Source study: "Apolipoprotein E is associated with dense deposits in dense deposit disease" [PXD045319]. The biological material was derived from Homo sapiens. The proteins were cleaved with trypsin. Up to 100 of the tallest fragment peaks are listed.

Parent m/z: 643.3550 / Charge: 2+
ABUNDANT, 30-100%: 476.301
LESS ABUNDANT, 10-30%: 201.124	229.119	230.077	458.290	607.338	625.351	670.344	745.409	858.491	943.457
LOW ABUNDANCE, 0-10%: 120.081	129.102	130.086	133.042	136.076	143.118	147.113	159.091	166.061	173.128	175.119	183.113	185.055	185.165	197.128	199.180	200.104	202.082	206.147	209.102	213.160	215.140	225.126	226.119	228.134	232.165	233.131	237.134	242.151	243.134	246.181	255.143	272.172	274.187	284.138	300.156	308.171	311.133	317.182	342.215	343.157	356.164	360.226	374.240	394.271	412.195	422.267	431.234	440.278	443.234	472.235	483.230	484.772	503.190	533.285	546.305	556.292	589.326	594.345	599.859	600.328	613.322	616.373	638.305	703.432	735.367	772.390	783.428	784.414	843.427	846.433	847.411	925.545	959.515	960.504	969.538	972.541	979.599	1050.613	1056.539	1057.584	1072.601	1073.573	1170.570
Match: VEAQLQ(deam)ELQVK
ID confidence: 98%
Modifications: deamidation on Q6
Formula: C56H96N14O20
Theoretical neutral mass: 1284.6925 Da
Mass error: +2.3 ppm
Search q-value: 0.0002
From protein: Myosin-9 (MYH9, P35579)
Observed mass: 1284.695 Da
Order not shown by the fragments: V1-E2, E7-L8
Ions assigned:
147.11: y(1)
246.18: y(2)
374.24: y(3)
616.37: y(5)
745.41: y(6)
858.49: y(7)
1057.58: y(9)
229.12: b(2)
300.16: b(3)
670.34: b(6)
129.10: y(1)-H2O
130.09: y(1)-NH3
969.54: y(8)-NH3
484.77: y(8)-H2O^2
201.12: a(2)